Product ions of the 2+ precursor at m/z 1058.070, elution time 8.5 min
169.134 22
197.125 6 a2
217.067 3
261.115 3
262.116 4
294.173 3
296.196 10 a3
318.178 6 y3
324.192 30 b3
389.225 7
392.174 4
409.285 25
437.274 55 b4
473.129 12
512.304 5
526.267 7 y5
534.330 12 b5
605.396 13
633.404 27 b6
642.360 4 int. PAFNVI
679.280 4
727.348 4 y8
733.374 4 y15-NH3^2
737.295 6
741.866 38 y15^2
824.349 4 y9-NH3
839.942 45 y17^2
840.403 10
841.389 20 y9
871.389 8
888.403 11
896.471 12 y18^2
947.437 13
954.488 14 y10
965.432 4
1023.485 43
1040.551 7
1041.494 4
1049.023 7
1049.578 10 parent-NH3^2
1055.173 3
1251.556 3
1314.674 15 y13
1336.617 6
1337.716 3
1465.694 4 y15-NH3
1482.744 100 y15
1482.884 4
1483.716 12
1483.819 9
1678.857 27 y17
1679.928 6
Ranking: {"(-17.03)-QLVLPVPAFNVINGGSHAGNK": "very strong, 99%"}
PTMs: cyclisation to pyroglutamate on the N-terminus
Molecular formula: C96H151N27O27
Calculated monoisotopic mass: 2114.1273 Da
Share of listed intensity explained: 63%
Order taken from the database: Q1-V3, P7-A8, F9-V11, G14-S16, H17-A18, G19-K21

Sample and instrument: Experimental condition: organism: Hordeum vulgare; material: seed embryo; extract: phosphopeptide enrichment (HAMMOC). Proteolytic enzyme: trypsin. Acquired on TripleTOF 5600.